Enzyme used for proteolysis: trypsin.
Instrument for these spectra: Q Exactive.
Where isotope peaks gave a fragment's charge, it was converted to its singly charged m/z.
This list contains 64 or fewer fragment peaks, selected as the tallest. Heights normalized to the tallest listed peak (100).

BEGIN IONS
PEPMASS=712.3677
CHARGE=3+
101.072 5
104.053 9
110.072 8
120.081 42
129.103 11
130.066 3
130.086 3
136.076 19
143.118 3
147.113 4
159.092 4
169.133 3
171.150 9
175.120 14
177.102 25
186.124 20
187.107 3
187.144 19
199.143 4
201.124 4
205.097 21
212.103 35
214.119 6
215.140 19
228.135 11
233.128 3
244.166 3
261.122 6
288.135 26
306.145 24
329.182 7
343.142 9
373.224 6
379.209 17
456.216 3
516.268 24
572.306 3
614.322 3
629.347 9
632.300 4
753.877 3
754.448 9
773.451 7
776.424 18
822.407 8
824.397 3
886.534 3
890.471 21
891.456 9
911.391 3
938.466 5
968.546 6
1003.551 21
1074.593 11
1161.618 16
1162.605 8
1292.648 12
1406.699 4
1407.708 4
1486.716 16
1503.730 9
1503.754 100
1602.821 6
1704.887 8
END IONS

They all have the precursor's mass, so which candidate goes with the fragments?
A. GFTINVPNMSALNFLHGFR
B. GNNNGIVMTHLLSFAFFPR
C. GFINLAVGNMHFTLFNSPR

A - GFTINVPNMSALNFLHGFR. b and y ions with a match: 15 for A, 1 for B and 2 for C.

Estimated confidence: confident
Identified fragments: immonium M at 104.053; immonium H at 110.072; immonium F at 120.081; y1 at 175.120; a2 at 177.102; internal-NV-CO at 186.124; internal-TI-CO at 187.144; b2 at 205.097; internal-PN at 212.103; internal-NV at 214.119; internal-TI at 215.140; internal-IN at 228.135; b3-H2O at 288.135; b3 at 306.145; internal-TIN at 329.182; internal-PNM at 343.142; y3 at 379.209; y4 at 516.268; y10-H2O++ at 572.306; b6-H2O at 614.322; y5 at 629.347; y6 at 776.424; y7 at 890.471; y8 at 1003.551; y9 at 1074.593; y10 at 1161.618; y11 at 1292.648; y12 at 1406.699; y12 M+1 at 1407.708; y13-NH3 at 1486.716; y13 at 1503.754; y14 at 1602.821